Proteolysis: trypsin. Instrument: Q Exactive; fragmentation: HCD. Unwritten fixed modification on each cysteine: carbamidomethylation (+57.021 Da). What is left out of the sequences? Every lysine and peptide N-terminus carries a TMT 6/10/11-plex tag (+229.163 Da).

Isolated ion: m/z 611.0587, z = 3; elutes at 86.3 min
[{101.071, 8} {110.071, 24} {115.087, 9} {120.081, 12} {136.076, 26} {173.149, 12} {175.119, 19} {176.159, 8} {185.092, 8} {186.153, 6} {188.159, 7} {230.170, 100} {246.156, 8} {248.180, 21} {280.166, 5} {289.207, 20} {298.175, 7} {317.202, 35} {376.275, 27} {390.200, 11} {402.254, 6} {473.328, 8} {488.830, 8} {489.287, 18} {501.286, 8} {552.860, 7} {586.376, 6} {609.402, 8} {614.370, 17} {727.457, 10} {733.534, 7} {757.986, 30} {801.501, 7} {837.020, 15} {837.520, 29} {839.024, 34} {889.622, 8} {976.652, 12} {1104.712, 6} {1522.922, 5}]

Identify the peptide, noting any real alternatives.
SPSLLQSGVKK
Probability correct: 0.99

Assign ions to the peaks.
101.071 = Q immonium; 230.170 = intact tag; 280.166 = PSL-H2O internal; 289.207 = a1; 298.175 = PSL internal; 317.202 = b1; 376.275 = y1; 488.830 = y5++; 501.286 = b3; 552.860 = y6++; 586.376 = a4; 609.402 = y7++; 614.370 = b4; 727.457 = b5; 733.534 = y2; 757.986 = y10++; 889.622 = y4; 976.652 = y5; 1104.712 = y6